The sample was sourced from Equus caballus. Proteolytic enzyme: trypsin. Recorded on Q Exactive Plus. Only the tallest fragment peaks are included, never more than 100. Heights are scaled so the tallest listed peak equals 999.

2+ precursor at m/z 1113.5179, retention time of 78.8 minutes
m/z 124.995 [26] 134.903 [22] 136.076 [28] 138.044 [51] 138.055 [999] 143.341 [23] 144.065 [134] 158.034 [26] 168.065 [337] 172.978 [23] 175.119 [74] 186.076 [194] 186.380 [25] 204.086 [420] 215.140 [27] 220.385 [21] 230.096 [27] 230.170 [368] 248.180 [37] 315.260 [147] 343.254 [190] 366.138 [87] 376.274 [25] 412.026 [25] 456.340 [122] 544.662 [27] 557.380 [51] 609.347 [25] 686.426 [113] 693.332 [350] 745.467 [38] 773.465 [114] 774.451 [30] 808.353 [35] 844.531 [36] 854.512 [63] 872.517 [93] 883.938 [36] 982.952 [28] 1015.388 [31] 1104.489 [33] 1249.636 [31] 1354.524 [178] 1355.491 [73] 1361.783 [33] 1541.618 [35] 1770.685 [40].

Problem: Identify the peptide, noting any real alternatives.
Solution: [+229.1629]-ILTESVPC[+57.0215]C[+57.0215]EDGLTC[+57.0215]SR, 0.90

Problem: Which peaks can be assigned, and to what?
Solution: y(1) = 175.119, y(6) = 693.332, y(7) = 808.353, y(11) = 1354.524, y(15) = 1770.685, b(1) = 343.254, b(2) = 456.340, b(3) = 557.380, b(4) = 686.426, b(5) = 773.465, b(6) = 872.517, b(6)-18 = 854.512, a(1) = 315.260, a(5) = 745.467, a(6) = 844.531, intact tag = 230.170

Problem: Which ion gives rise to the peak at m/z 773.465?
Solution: The ion at m/z 773.465 is b(5), corresponding to the first 5 residues (ILTES), charge 1+.

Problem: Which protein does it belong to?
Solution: VWFD domain-containing protein (F6WJD5), residues 877 to 893.

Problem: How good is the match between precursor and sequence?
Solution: The deviation from the calculated m/z of 1113.5237 is -5.2 ppm.